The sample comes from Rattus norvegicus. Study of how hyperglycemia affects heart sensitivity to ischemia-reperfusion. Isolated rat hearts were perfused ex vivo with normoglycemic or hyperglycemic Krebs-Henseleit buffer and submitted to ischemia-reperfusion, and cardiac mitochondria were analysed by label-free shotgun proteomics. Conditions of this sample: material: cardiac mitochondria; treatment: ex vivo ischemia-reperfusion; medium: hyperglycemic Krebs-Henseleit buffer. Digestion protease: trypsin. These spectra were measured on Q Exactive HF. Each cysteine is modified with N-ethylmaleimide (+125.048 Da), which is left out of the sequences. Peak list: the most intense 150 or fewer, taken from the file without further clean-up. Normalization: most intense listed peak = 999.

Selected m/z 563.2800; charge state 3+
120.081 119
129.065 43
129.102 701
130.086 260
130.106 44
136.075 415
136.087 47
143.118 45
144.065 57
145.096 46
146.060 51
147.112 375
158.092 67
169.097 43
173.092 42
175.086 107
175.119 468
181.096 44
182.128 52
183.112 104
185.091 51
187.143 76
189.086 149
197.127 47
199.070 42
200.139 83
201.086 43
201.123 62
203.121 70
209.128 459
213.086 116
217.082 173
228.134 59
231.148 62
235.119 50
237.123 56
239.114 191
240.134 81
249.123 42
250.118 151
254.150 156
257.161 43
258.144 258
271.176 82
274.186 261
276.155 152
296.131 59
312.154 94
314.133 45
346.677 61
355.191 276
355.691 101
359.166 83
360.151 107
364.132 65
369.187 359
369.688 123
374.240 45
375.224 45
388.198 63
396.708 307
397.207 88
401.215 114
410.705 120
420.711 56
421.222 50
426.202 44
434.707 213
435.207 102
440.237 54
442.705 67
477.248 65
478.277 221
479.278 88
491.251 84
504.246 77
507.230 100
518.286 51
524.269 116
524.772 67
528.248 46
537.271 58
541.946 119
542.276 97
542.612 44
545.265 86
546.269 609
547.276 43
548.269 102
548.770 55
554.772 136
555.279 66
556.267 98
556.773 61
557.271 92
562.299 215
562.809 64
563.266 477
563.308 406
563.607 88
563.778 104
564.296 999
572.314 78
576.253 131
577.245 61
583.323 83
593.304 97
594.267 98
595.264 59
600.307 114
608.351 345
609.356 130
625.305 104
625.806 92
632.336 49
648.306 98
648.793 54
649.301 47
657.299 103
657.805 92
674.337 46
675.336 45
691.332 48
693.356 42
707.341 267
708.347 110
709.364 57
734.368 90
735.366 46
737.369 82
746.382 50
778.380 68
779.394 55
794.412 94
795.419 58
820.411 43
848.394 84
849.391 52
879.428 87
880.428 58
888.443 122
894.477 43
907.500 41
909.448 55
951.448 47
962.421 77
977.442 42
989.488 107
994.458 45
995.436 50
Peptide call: RKEGEHMINW[Dioxidation]VEK
Probability correct: 0.90
Modified residues: dioxidation on W10 | Formula: C72H114N22O23S | Calculated mass: 1686.8148 Da | Precursor error: +2.0 ppm | Matched intensity: 25% | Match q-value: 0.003 | Measured neutral mass: 1686.818 Da
Annotation: 129.102 y1-H2O | 130.086 y1-NH3 | 130.106 y1-H2O iso1 | 147.112 y1 | 258.144 y2-H2O | 276.155 y2 | 369.187 b6++ | 369.688 b6++ iso1 | 375.224 y3 | 410.705 y6++ | 426.202 b7-NH3++ | 434.707 b7++ | 435.207 b7++ iso1 | 491.251 b8++ | 548.269 b9++ | 548.770 b9++ iso1 | 572.314 a5 | 576.253 y4-NH3 | 577.245 int. MINW[Dioxidation] | 593.304 y4 | 600.307 b5 | 648.306 b10-H2O++ | 648.793 b10-NH3++ | 657.299 b10++ | 657.805 b10++ iso1 | 707.341 y5 | 708.347 y5 iso1 | 737.369 b6 | 820.411 y6 | 951.448 y7